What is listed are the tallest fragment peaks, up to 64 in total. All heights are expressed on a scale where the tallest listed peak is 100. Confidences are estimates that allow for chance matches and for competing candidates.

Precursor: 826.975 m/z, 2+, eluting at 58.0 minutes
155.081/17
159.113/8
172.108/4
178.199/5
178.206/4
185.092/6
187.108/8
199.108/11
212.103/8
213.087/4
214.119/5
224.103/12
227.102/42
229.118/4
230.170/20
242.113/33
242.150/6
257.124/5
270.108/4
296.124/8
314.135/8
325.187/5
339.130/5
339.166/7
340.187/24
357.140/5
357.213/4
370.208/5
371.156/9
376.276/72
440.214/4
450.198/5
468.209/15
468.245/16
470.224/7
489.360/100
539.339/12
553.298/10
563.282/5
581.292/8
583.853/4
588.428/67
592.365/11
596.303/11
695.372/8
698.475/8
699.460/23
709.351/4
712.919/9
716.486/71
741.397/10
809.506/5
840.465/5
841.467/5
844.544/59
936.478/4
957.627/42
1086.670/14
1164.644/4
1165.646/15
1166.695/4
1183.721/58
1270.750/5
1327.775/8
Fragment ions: 376.276 (y1 +K(+229.16)) | 489.360 (y2 +L) | 588.428 (y3 +V) | 716.486 (y4 +Q) | 844.544 (y5 +Q) | 957.627 (y6 +L) | 1086.670 (y7 +E) | 1183.721 (y8 +P) | 592.365 (y8++) | 1270.750 (y9 +S) | 1327.775 (y10 +G) | 712.919 (y11++ +P) | 229.118 (b2 +LD) | 470.224 (b5 +PGS) | 698.475 (y4-H2O) | 699.460 (y4-NH3) | 1166.695 (y8-NH3) | 583.853 (y8-NH3++) | 155.081 (internal PG) | 185.092 (internal SP) | 199.108 (internal PE-CO) | 213.087 (internal DP) | 224.103 (internal PGS-H2O) | 227.102 (internal PE) | 242.113 (internal PGS) | 242.150 (internal LQ) | 257.124 (internal QQ) | 270.108 (internal DPG) | 296.124 (internal SPE-H2O) | 314.135 (internal SPE) | 339.166 (internal PGSP) | 340.187 (internal PEL) | 357.140 (internal DPGS) | 370.208 (internal LQQ) | 371.156 (internal GSPE) | 468.209 (internal PGSPE) | 468.245 (internal PELQ) | 581.292 (internal PGSPEL) | 596.303 (internal PELQQ) | 695.372 (internal PELQQV) | 230.170 (tag ion)
Possible peptides:
  LDPGSPELQQVLK(+229.16)	99%
Monoisotopic mass: 1651.9348 Da; Backbone bonds with an ion: 11 of 12; Species: Mus musculus; Observed mass: 1651.935 Da; Stretches of unproven order: L1-D2

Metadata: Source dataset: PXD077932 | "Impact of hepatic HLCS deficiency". This sample is of Mus musculus origin. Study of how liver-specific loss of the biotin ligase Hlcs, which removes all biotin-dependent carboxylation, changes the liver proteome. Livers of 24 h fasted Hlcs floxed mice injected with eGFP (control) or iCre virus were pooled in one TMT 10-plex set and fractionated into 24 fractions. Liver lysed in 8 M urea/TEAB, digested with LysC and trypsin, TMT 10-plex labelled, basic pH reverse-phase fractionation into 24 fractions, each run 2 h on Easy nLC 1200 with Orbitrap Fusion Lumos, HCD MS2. Recorded for this sample: run type: fraction series; material: liver; genotype: Hlcs floxed; time: 24 h fasted; tmt mix: eGFP-injected control and iCre-injected Hlcs liver knockout; fraction: 17. Protein cleavage by trypsin. MS/MS on Orbitrap Fusion Lumos, fragmentation by HCD.